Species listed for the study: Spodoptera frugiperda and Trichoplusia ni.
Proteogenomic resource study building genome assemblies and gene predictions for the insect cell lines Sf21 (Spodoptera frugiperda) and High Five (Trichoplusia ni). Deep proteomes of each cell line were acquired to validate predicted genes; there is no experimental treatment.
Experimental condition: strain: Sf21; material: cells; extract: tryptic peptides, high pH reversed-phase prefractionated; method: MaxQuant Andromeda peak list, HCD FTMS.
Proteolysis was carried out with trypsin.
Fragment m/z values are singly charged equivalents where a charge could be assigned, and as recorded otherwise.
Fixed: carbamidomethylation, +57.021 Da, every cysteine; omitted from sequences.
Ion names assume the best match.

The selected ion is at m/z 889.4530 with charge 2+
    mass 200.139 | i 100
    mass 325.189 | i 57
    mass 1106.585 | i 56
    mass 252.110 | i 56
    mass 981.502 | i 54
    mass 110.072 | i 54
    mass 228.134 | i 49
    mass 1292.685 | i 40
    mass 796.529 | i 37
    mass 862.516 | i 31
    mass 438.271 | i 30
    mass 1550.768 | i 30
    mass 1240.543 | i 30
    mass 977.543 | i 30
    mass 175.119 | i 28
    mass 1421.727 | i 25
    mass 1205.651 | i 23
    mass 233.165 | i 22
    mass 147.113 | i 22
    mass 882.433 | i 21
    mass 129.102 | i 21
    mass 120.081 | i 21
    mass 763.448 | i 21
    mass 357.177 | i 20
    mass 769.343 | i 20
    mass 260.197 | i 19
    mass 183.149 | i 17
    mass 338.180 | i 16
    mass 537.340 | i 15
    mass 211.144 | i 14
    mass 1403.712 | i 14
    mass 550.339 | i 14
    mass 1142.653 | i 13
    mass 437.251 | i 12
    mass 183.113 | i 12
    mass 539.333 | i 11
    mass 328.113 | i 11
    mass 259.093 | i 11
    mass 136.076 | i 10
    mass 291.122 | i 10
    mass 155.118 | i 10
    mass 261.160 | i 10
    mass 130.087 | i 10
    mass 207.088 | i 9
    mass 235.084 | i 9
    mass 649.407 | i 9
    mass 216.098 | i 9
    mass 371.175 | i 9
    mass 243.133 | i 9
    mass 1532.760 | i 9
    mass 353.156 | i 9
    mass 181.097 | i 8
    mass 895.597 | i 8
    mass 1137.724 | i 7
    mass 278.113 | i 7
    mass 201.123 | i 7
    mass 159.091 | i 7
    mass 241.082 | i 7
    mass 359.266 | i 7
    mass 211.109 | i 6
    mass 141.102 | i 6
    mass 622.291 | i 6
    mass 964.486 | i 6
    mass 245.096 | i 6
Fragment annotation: y1 at 175.119, y2 at 338.180, y3 at 437.251, y4 at 550.339, y5 at 649.407, y6 at 763.448, y7 at 862.516, y8 at 977.543, y9 at 1106.585, y10 at 1205.651, y11 at 1292.685, y12 at 1421.727, y13 at 1550.768, b2 at 228.134, b3 at 357.177, y12-H2O at 1403.712, y13-H2O at 1532.760, b2-NH3 at 211.109, a2 at 200.139, internal EE-H2O at 241.082, internal IE at 243.133, internal EE at 259.093, imm Y at 136.076
Top hit: NIEESVEDVNVLVYR
Match confidence: 99%
Alternatives: nothing close
Molecular formula: C77H124N20O28
Share of listed intensity explained: 44%
Backbone bonds with an ion: 13 of 14
From protein: Heat shock 70 kDa protein 14 (SFRICE019243.2, A0A2H1WS87)
Protein positions: 181-195
Organism: Spodoptera frugiperda
Order not fixed by the main ion series: N1-I2